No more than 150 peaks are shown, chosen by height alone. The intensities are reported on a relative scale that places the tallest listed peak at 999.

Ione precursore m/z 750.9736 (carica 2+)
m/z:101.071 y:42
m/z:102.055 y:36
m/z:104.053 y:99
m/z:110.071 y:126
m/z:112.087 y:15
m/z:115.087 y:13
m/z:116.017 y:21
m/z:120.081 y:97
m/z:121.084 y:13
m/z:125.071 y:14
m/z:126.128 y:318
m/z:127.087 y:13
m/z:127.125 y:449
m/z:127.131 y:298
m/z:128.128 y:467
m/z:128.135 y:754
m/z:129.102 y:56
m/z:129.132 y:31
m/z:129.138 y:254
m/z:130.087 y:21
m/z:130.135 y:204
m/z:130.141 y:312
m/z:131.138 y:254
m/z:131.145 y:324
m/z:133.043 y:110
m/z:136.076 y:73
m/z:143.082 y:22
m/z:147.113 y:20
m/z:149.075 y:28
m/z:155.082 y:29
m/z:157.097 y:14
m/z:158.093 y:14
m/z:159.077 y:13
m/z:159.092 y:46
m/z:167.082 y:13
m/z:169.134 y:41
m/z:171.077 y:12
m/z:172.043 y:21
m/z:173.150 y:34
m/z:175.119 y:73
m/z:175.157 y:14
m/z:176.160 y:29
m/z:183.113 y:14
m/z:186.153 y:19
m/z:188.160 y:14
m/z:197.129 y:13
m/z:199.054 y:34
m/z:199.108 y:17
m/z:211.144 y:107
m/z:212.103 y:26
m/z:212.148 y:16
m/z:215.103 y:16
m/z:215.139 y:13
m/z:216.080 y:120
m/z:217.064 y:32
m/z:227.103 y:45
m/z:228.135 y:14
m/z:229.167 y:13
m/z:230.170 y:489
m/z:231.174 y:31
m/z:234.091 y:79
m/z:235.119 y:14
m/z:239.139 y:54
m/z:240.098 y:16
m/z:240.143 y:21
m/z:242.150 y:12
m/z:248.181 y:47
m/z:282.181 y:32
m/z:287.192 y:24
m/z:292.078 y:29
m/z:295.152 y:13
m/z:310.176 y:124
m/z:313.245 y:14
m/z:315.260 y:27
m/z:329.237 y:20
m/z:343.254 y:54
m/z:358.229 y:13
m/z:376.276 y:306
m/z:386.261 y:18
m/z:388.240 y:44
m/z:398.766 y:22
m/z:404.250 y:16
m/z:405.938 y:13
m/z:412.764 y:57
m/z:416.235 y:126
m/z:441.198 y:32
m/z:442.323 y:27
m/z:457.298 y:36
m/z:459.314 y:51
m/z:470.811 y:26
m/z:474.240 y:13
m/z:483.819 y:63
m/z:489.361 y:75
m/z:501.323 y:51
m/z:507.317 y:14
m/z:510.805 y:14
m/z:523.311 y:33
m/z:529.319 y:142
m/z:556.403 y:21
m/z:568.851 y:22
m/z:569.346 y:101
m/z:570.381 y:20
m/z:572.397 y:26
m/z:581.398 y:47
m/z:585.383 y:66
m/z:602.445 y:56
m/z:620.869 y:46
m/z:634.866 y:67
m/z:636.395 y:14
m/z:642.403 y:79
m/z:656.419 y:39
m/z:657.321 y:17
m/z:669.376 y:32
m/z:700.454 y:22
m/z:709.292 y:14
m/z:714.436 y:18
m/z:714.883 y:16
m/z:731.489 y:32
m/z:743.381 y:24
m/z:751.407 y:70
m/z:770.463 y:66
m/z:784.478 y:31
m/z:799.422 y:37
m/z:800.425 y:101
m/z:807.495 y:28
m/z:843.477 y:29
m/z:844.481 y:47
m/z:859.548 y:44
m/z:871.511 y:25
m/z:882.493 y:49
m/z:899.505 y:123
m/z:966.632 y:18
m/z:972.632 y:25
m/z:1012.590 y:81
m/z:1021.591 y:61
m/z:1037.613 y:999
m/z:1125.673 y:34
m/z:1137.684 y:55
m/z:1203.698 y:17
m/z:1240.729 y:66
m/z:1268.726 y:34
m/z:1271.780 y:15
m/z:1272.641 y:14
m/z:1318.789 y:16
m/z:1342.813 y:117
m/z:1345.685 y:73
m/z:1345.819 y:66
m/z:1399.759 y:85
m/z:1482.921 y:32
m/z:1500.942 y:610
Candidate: [+229.1629]-GELIQELIK[+229.1629]
Confidence: confident, 99%
Matched intensity: 54%
Backbone bonds with an ion: 8 of 8
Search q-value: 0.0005
Protein: Phosphatidate phosphatase LPIN3 (LPIN3, Q9BQK8)
Residues: 791-799
Assigned peaks: 101.07 = immonium Q | 102.06 = immonium E | 126.13 = reporter | 127.13 = reporter | 127.13 = reporter | 128.13 = reporter | 128.14 = reporter | 129.13 = reporter | 129.14 = reporter | 130.14 = reporter | 130.14 = reporter | 131.14 = reporter | 131.15 = reporter | 230.17 = intact tag | 231.17 = intact tag isotope | 287.19 = b1 | 376.28 = y1 | 388.24 = a2 | 416.24 = b2 | 489.36 = y2 | 501.32 = a3 | 529.32 = b3 | 602.45 = y3 | 642.40 = b4 | 731.49 = y4 | 770.46 = b5 | 859.55 = y5 | 871.51 = a6 | 899.51 = b6 | 972.63 = y6 | 1012.59 = b7 | 1125.67 = b8 | 1500.94 = p

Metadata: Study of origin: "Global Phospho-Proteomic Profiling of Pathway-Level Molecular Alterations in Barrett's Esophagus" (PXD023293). Derived from Homo sapiens. Experimental condition: material: esophageal biopsy; multiplexed: Barrett's esophagus, paired adjacent normal and non-Barrett's control biopsies. The protease here was trypsin. MS used: Q Exactive HF-X. Charge deconvolution was applied to those fragments whose charge was readable.